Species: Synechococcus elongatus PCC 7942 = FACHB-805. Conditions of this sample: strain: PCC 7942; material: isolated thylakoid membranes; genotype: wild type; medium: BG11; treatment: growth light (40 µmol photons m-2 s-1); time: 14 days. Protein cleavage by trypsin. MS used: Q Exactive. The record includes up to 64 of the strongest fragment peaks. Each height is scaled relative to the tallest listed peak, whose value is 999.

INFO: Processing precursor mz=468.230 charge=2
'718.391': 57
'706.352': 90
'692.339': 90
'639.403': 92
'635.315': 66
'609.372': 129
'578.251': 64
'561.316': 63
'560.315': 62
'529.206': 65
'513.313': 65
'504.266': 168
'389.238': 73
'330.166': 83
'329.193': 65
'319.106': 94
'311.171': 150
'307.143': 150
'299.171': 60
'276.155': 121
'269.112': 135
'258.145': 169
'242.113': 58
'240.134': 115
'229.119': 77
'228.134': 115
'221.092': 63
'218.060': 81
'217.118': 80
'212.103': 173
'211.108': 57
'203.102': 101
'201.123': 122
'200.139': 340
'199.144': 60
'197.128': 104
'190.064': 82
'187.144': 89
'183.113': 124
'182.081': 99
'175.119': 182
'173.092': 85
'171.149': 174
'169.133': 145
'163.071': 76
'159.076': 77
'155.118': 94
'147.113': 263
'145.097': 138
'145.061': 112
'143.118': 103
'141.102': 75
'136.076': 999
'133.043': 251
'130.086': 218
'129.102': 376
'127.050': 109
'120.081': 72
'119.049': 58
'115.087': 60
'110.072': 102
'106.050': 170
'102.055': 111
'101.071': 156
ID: C[+57.0215]GTIDIEK 99%
PTMs: carbamidomethylation on C1
Cleavages seen: 6 of 7
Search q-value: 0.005
Protein match: Mg-protoporphyrin IX chelatase (Synpcc7942_0583, Q31QQ4)
Protein's organism: Synechococcus elongatus
Neutral mass: 934.445 Da
Stretches of unproven order: C1-G2
Identified fragments: y1 147.11 | y2 276.16 | y3 389.24 | y4 504.27 | y6 718.39 | b2 218.06 | b3 319.11 | y1-18 129.10 | y1-17 130.09 | y2-18 258.15 | b5-18 529.21 | a1 133.04 | a2 190.06 | immonium E 102.06